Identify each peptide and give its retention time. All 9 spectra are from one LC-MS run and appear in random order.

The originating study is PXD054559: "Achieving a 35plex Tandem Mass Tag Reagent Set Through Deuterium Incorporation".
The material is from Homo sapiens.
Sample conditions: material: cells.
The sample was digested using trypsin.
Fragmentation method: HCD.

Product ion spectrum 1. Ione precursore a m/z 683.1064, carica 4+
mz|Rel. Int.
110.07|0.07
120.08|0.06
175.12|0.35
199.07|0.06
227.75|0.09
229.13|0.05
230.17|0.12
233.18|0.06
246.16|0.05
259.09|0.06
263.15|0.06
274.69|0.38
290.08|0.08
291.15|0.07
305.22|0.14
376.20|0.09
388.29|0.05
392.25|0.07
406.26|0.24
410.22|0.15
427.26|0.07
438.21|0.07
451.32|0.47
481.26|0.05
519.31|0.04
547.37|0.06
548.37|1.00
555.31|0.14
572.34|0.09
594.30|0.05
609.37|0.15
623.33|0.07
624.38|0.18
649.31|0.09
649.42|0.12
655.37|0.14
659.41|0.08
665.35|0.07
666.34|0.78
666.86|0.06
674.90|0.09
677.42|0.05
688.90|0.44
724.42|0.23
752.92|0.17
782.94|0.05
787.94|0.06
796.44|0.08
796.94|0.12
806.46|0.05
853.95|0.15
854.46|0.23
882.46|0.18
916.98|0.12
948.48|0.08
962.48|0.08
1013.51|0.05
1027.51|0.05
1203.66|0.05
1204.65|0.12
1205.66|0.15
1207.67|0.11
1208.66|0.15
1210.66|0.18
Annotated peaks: 548.37 = y2; 451.32 = y1; 688.90 = b10++; 274.69 = y2++; 406.26 = b1; 854.46 = b14++ M+1; 724.42 = b11++; 882.46 = b15++; 624.38 = b9++; 752.92 = b12++; 853.95 = b14++; 305.22 = tag ion; 796.94 = b13++ M+1; 659.41 = y3-H2O; 290.08 = internal-C[Carbamidomethyl]E; 796.44 = b13++; 948.48 = y5-H2O; 962.48 = b16++; 427.26 = b5++; 259.09 = internal-EE; 677.42 = y3; 806.46 = y4; 519.31 = b7++
Potential peptides: {"[TMTpro]-TPPPRPSPLEAGSDGC[Carbamidomethyl]EEPK[TMTpro]": 0.99}
RT: 31.6 min

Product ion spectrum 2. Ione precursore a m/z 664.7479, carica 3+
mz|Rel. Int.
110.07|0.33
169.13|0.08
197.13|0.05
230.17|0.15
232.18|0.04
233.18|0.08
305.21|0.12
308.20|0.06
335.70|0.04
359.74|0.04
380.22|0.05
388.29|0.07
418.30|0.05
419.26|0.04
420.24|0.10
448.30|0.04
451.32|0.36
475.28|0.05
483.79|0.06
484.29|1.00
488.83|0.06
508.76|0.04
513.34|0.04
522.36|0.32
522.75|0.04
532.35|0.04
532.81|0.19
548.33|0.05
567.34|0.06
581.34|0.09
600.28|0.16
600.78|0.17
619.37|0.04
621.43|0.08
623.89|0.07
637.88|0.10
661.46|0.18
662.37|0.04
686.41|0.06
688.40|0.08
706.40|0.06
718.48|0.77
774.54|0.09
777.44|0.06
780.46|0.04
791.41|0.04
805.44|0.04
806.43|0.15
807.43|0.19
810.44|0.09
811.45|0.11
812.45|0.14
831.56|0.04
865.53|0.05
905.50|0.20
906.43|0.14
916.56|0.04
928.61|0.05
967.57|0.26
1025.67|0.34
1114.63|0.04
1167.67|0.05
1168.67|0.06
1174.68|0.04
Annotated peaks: 484.29 = b3++; 718.48 = y4; 451.32 = y1; 1025.67 = y7; 522.36 = y2; 967.57 = b3; 532.81 = b4++; 305.21 = tag ion; 420.24 = b1; 637.88 = b6++; 581.34 = b5++; 621.43 = y3; 169.13 = internal-PV-CO; 686.41 = b7++; 308.20 = internal-PPI; 548.33 = internal-K[TMTpro]D; 475.28 = b3-H2O++; 197.13 = internal-PV; 928.61 = y6; 359.74 = y4++; 513.34 = y7++; 831.56 = y5
Potential peptides: {"[TMTpro]-DK[TMTpro]DPPIPVAK[TMTpro]": 0.99}
RT: 44.6 min

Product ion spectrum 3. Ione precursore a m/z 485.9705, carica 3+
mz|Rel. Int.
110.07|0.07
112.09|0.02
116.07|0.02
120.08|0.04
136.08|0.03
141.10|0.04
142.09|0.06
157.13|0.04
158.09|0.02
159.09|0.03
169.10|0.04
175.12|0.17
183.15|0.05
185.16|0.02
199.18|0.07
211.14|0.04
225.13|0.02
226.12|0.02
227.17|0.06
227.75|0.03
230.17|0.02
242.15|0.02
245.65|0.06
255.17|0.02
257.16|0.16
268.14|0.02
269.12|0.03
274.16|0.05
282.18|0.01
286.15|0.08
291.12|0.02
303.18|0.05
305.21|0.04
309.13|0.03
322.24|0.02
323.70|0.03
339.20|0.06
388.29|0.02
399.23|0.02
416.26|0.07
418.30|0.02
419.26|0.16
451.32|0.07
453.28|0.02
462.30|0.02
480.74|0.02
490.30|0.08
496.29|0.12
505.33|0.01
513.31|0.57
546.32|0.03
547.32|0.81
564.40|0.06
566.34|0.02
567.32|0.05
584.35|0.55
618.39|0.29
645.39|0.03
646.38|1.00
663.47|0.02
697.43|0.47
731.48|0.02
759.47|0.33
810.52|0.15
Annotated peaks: 646.38 = b4; 547.32 = b3; 513.31 = y4; 584.35 = y5; 697.43 = y6; 759.47 = b5; 618.39 = a4; 175.12 = y1; 419.26 = b1; 257.16 = y4++; 810.52 = y7; 496.29 = y4-NH3; 286.15 = y2-NH3; 490.30 = b2; 416.26 = y3; 199.18 = internal-IL-CO; 227.17 = internal-IL; 339.20 = internal-PLQ; 183.15 = internal-PL-CO; 567.32 = y5-NH3; 303.18 = y2; 141.10 = internal-AP-CO; 211.14 = internal-PL; 305.21 = tag ion; 169.10 = internal-AP; 399.23 = y3-NH3; 462.30 = a2; 158.09 = y1-NH3; 731.48 = a5; 242.15 = internal-LQ; 112.09 = Imm-R-NH3; 282.18 = internal-LAP
Potential peptides: {"[TMTpro]-NAGVILAPLQR": 0.99}
RT: 57.1 min

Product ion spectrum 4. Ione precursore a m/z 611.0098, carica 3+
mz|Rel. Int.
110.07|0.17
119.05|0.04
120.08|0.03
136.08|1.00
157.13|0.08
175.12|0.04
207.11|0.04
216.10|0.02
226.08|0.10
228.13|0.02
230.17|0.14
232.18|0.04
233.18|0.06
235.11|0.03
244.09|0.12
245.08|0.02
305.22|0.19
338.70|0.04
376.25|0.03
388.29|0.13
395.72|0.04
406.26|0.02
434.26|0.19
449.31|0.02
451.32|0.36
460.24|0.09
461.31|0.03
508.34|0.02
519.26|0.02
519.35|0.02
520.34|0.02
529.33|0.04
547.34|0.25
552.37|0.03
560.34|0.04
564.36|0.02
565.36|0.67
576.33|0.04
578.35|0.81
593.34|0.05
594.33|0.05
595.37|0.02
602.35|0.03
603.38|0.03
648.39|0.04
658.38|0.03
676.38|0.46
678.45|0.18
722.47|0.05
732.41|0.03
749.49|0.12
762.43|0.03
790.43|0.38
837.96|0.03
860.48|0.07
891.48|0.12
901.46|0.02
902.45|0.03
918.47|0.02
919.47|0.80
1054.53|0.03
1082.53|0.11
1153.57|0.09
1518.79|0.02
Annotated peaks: 136.08 = Imm-Y; 919.47 = b5; 565.36 = y2; 676.38 = b3; 790.43 = b4; 451.32 = y1; 547.34 = b2; 434.26 = b1; 305.22 = tag ion; 678.45 = y3; 891.48 = a5; 244.09 = internal-EN; 749.49 = y4; 1082.53 = b6; 226.08 = internal-EN-H2O; 1153.57 = b7; 648.39 = a3; 529.33 = b2-H2O; 207.11 = internal-YA-CO; 762.43 = a4; 902.45 = b5-NH3; 658.38 = b3-H2O; 235.11 = internal-YA; 1054.53 = a6; 901.46 = b5-H2O; 216.10 = internal-EN-CO; 519.35 = a2; 228.13 = internal-IN; 406.26 = a1
Potential peptides: {"[TMTpro]-ELENEYAINK[TMTpro]": 0.99}
RT: 43.1 min

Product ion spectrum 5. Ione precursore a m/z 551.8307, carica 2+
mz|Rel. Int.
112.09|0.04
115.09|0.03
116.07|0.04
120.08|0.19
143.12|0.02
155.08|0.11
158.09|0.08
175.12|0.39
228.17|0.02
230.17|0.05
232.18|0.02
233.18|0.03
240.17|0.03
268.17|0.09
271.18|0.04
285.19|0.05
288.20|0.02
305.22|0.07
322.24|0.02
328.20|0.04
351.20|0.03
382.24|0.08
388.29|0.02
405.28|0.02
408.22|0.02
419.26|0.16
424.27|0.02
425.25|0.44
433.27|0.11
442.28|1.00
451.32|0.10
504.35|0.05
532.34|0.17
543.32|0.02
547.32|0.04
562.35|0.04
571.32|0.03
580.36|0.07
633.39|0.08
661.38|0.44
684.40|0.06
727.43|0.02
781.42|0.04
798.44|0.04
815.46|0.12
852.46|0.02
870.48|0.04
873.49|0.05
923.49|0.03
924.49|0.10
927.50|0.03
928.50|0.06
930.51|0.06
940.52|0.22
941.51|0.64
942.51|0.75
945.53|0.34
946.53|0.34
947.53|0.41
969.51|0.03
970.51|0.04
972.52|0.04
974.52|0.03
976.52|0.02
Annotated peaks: 442.28 = y4; 661.38 = b3; 425.25 = y4-NH3; 175.12 = y1; 532.34 = b2; 419.26 = b1; 815.46 = b5; 155.08 = internal-PG; 268.17 = internal-PGL; 633.39 = a3; 158.09 = y1-NH3; 305.22 = tag ion; 684.40 = y6; 504.35 = a2; 328.20 = y3-NH3; 271.18 = y2-NH3; 112.09 = Imm-R-NH3; 571.32 = y5; 543.32 = precursor-NH3++; 424.27 = y4-H2O; 288.20 = y2
Potential peptides: {"[TMTpro]-NLEPGLR": 0.99}
RT: 24.3 min

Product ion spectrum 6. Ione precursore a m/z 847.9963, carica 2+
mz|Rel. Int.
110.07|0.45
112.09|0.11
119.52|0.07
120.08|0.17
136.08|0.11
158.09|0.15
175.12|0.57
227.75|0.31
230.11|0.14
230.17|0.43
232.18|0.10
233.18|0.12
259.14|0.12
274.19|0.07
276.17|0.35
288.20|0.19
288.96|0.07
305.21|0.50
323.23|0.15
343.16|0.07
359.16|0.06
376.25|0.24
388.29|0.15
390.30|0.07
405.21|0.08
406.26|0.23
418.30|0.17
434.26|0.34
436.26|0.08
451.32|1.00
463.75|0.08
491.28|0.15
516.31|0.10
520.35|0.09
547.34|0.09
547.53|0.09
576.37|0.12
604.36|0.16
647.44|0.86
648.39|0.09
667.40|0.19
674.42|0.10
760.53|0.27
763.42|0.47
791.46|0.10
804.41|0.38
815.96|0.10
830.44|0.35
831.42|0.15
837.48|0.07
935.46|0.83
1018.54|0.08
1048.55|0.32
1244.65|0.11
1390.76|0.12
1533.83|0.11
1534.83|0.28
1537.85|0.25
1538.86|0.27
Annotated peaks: 451.32 = y1; 647.44 = y3; 935.46 = b6; 305.21 = tag ion; 434.26 = b1; 1048.55 = b7; 760.53 = y4; 406.26 = a1; 604.36 = b3; 491.28 = b2; 576.37 = a3
Potential peptides: {"[TMTpro]-EGISEDLPVK[TMTpro]": 0.99}
RT: 52.1 min

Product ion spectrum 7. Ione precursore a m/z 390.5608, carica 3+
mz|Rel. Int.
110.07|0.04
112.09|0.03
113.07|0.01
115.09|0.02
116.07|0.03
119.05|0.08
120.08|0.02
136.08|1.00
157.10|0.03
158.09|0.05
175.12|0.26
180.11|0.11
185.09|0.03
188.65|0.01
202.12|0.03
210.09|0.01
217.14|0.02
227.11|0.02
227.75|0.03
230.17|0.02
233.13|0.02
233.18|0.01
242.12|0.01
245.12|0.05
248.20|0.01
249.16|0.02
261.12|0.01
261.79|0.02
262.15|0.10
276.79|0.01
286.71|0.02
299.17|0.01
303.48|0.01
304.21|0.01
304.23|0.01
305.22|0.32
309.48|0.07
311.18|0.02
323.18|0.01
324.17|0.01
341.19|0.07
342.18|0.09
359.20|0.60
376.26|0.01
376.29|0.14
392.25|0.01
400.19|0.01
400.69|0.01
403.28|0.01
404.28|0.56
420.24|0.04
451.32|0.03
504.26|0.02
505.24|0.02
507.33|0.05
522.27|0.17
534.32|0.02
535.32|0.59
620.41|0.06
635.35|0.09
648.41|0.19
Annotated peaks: 136.08 = Imm-Y; 359.20 = y3; 535.32 = b2; 404.28 = b1; 305.22 = tag ion; 175.12 = y1; 648.41 = b3; 522.27 = y4; 376.29 = a1; 180.11 = y3++; 262.15 = y2; 342.18 = y3-NH3; 635.35 = y5; 341.19 = y3-H2O; 620.41 = a3; 245.12 = y2-NH3; 158.09 = y1-NH3; 507.33 = a2; 185.09 = internal-PS; 112.09 = Imm-R-NH3; 157.10 = internal-PS-CO; 505.24 = y4-NH3; 233.13 = internal-YP-CO; 504.26 = y4-H2O; 261.12 = internal-YP
Potential peptides: {"[TMTpro]-VMLYPSR": 0.99}
RT: 37.3 min

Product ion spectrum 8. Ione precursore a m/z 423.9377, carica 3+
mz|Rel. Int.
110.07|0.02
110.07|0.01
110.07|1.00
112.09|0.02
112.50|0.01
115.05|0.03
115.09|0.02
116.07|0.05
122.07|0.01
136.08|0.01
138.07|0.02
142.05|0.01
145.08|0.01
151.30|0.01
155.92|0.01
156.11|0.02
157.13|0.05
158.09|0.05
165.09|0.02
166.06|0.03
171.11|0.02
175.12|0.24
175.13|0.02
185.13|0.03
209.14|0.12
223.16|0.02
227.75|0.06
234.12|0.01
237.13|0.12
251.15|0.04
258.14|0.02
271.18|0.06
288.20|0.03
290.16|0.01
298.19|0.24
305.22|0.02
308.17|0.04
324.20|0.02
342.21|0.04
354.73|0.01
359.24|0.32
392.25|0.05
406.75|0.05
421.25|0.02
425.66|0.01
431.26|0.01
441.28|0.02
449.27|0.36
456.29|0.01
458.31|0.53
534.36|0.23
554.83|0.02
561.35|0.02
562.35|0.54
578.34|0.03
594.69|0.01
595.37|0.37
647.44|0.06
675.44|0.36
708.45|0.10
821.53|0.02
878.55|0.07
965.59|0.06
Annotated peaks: 110.07 = Imm-H; 562.35 = b3; 458.31 = y4; 595.37 = y5; 675.44 = b4; 449.27 = b2; 359.24 = y3; 298.19 = y5++; 175.12 = y1; 534.36 = a3; 237.13 = internal-HV; 209.14 = internal-HV-CO; 708.45 = y6; 878.55 = y8; 647.44 = a4; 271.18 = y2-NH3; 157.13 = internal-AI-CO; 406.75 = b5++; 158.09 = y1-NH3; 392.25 = b1; 342.21 = y3-NH3; 251.15 = internal-LH; 308.17 = internal-HVA; 185.13 = internal-AI; 578.34 = y5-NH3; 288.20 = y2; 421.25 = internal-GLLH; 441.28 = y4-NH3; 171.11 = internal-GL; 821.53 = y7; 305.22 = tag ion; 223.16 = internal-LH-CO; 112.09 = Imm-R-NH3; 456.29 = b6++; 431.26 = b2-H2O; 354.73 = y6++
Potential peptides: {"[TMTpro]-SGLLHVAIR": 0.99}
RT: 41.4 min

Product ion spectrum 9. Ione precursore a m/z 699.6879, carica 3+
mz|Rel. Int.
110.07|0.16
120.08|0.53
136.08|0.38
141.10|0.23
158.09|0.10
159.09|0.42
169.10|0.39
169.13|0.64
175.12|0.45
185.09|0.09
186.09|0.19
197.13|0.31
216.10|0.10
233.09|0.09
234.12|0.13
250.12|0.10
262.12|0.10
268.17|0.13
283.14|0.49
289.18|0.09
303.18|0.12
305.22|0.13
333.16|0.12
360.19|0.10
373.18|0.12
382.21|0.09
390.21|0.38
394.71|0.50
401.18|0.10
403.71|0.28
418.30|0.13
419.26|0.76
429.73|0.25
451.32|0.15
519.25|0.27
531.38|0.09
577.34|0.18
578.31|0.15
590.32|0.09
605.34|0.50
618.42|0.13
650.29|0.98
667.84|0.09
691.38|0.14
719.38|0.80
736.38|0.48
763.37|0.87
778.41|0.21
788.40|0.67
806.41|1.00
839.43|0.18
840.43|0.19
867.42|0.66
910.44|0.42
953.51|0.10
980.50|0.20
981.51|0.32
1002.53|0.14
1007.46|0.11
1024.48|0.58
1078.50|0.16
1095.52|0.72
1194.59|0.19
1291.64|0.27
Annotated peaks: 806.41 = b4; 650.29 = y5; 763.37 = y6; 719.38 = b3; 419.26 = b1; 1095.52 = y9; 788.40 = b4-H2O; 169.13 = internal-PV-CO; 1024.48 = y8; 120.08 = Imm-F; 605.34 = b2; 175.12 = y1; 910.44 = y7; 159.09 = Imm-W; 390.21 = y3; 197.13 = internal-PV; 1291.64 = y11; 519.25 = y4; 778.41 = a4; 186.09 = internal-AN; 1194.59 = y10; 577.34 = a2; 1078.50 = y9-NH3; 1002.53 = b6; 691.38 = a3; 305.22 = tag ion; 268.17 = internal-PVA; 234.12 = internal-NF-CO; 333.16 = internal-ANF; 303.18 = y2; 373.18 = y3-NH3; 1007.46 = y8-NH3; 158.09 = y1-NH3; 262.12 = internal-NF; 216.10 = internal-SQ; 382.21 = internal-PVAN; 185.09 = internal-SP
Potential peptides: {"[TMTpro]-NWNSPVANFIMESQR": 0.99}
RT: 82.8 min